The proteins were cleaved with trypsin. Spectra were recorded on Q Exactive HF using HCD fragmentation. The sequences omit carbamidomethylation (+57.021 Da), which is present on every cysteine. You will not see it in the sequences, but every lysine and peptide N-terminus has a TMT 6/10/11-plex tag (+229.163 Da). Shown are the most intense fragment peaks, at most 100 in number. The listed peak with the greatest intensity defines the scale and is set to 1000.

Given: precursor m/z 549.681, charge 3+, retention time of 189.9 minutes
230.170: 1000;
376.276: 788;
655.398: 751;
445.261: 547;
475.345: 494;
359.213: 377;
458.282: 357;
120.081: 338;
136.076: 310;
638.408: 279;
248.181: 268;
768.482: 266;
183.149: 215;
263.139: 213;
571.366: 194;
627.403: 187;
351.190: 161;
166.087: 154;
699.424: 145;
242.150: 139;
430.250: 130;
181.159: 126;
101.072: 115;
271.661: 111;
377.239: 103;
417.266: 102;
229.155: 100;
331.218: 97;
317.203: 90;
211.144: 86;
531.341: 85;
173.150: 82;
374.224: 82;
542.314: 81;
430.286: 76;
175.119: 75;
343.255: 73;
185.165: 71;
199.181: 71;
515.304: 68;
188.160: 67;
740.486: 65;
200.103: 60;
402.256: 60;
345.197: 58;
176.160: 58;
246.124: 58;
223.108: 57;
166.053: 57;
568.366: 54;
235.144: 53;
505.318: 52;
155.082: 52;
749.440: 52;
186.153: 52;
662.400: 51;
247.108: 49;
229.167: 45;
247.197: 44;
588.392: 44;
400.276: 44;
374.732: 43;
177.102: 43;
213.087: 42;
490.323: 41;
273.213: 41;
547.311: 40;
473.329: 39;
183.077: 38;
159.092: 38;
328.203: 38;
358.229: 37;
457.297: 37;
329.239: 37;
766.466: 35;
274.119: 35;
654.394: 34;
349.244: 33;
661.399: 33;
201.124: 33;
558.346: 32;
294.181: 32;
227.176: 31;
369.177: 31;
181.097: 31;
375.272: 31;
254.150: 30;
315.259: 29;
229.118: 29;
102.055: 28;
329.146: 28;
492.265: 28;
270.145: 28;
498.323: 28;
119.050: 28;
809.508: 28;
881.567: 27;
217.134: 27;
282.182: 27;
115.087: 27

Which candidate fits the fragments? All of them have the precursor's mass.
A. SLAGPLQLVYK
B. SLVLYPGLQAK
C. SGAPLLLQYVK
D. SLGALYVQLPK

Option C.

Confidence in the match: 99%
Peak assignments:
| m/z | ion |
|---|---|
| 101.072 | imm(Q) |
| 136.076 | imm(Y) |
| 230.170 | whole tag |
| 282.182 | internal APL |
| 317.203 | b1 |
| 374.224 | b2 |
| 376.276 | y1 |
| 417.266 | a3 |
| 445.261 | b3 |
| 475.345 | y2 |
| 542.314 | b4 |
| 627.403 | a5 |
| 638.408 | y3 |
| 655.398 | b5 |
| 740.486 | a6 |
| 749.440 | y4-NH3 |
| 766.466 | y4 |
| 768.482 | b6 |
| 881.567 | b7 |